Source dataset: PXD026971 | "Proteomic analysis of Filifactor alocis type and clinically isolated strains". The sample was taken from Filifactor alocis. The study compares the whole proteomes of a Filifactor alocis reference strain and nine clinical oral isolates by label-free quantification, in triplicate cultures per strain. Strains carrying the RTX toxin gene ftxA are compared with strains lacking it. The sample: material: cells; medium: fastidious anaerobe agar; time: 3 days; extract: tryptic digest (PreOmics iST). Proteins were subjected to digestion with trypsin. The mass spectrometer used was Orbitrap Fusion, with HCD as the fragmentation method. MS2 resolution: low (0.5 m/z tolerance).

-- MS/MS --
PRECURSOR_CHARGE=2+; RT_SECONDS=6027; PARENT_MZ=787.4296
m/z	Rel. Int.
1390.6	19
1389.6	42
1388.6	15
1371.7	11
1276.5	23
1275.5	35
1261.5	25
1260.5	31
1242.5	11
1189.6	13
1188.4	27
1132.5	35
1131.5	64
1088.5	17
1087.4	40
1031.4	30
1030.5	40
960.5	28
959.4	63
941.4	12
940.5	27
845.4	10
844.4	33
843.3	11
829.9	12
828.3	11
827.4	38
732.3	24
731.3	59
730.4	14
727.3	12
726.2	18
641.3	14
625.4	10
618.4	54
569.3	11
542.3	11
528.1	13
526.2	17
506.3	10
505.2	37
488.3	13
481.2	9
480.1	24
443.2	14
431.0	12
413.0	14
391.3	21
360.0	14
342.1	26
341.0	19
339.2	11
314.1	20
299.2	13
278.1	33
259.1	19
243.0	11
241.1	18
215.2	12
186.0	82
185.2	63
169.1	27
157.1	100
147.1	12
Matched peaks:
147.1,y1 +K
278.1,y2 +M
391.3,y3 +I
505.2,y4 +N
618.4,y5 +L
731.3,y6 +I
844.4,y7 +I
959.4,y8 +D
480.1,y8^2+
1030.5,y9 +A
1131.5,y10 +T
1260.5,y11 +E
1389.6,y12 +E
185.2,b2 +AI
314.1,b3 +E
443.2,b4 +E
730.4,b7 +TAD
843.3,b8 +I
1242.5,y11-18
1371.7,y12-18
526.2,b5-18
157.1,a2
506.3,y4 isotope
732.3,y6 isotope
845.4,y7 isotope
960.5,y8 isotope
1031.4,y9 isotope
1132.5,y10 isotope
1261.5,y11 isotope
1390.6,y12 isotope
Likeliest peptide: AIEETADIILNIMK
Match probability: 99%
Formula: C69H120N16O23S
Theoretical neutral mass: 1572.8433 Da
Explained intensity: 59%
Backbone bonds with an ion: 12 of 13
Protein match: Putative pyruvate, phosphate dikinase regulatory protein (HMPREF0389_00681, D6GPQ8)
Location: 251-264
Protein's organism: Filifactor alocis
Residues whose order the peaks leave open: A1-I2